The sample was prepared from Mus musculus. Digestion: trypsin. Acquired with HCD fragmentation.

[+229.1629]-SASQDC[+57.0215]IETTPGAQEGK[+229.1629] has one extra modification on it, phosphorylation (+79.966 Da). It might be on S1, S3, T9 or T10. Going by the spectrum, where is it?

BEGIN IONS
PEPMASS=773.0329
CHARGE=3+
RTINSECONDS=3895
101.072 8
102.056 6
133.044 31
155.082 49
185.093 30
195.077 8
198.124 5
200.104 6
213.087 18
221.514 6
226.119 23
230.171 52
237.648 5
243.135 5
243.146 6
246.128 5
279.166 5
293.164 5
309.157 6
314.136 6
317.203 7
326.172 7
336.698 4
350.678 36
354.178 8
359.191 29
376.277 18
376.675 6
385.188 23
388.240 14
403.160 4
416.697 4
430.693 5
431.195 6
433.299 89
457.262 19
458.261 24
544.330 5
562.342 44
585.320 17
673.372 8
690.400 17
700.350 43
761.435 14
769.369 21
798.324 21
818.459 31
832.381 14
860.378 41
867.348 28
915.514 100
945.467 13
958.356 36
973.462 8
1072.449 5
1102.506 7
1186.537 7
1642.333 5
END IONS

The modification sits at S3, so the peptide is [+229.1629]-SAS[+79.9663]QDC[+57.0215]IETTPGAQEGK[+229.1629]. ion(s): b1 at 317.203 and b2 at 388.240 | fits: S3 | does not fit: S1. Ion evidence (b5 at 798.324 and b6 at 958.356) fits S3, not T9. Agreement with b5 at 798.324 and b6 at 958.356 is found for S3 but not for T10.

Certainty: 99%
Peak annotations:
  376.277 y1
  433.299 y2
  562.342 y3
  690.400 y4
  761.435 y5
  818.459 y6
  915.514 y7
  458.261 y7(2+)
  317.203 b1
  388.240 b2
  798.324 b5
  958.356 b6
  544.330 y3-18
  673.372 y4-17
  336.698 y4-18(2+)
  457.262 b3-98
  585.320 b4-98
  700.350 b5-98
  860.378 b6-98
  973.462 b7-98
  1102.506 b8-98
  155.082 internal-PG
  200.104 internal-AQ
  226.119 internal-PGA
  243.135 internal-IE
  354.178 internal-PGAQ
  101.072 Imm-Q
  102.056 Imm-E
  133.044 Imm-C(cam)
  230.171 intact tag